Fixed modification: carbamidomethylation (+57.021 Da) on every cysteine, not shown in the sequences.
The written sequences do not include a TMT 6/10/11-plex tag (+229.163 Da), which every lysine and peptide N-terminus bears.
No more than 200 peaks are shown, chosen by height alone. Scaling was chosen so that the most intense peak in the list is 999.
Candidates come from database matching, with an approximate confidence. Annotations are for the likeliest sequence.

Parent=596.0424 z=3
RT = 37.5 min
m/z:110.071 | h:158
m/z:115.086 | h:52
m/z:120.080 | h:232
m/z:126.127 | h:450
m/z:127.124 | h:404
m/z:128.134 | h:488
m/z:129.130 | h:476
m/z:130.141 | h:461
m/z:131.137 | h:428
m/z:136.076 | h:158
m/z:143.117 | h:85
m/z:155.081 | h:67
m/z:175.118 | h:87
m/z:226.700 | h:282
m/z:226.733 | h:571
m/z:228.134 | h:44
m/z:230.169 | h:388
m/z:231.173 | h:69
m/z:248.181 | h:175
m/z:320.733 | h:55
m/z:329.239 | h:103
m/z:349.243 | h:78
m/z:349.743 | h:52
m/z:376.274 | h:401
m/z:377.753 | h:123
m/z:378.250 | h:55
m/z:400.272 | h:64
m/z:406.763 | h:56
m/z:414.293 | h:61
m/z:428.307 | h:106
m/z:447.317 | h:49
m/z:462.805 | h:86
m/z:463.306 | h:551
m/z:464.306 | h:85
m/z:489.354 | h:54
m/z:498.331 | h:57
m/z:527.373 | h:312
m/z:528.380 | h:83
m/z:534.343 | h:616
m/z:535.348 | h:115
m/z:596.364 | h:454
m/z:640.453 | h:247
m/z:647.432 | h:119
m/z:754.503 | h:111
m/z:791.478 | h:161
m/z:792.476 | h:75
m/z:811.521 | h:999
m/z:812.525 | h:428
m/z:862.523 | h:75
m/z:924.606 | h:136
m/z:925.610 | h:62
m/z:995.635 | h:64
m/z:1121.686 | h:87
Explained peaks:
811.521 b7
534.343 y3
463.306 y2
128.134 tag reporter
129.130 tag reporter
130.141 tag reporter
126.127 tag reporter
131.137 tag reporter
812.525 b7 isotope
127.124 tag reporter
376.274 y1
230.169 intact tag
527.373 b3
640.453 b4
791.478 y6
924.606 b8
647.432 y4
535.348 y3 isotope
754.503 b6
428.307 b2
329.239 b1
1121.686 b11-H2O
464.306 y2 isotope
528.380 b3 isotope
862.523 y7
792.476 y6 isotope
231.173 intact tag isotope
995.635 b9
925.610 b8 isotope
228.134 internal IGG
Interpretation: VVVIGGGIAGSLASK
Estimated probability: 0.99
Chemical formula: C75[13C]8H146N18[15N]2O22 | Precursor error: -4.2 ppm | Backbone bonds with an ion: 12 of 14 | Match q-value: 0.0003

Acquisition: Species: Arabidopsis thaliana. Conditions of this sample: material: whole seedlings. Protein cleavage by trypsin. The peptide ions were fragmented by HCD; the mass spectrometer was Q Exactive.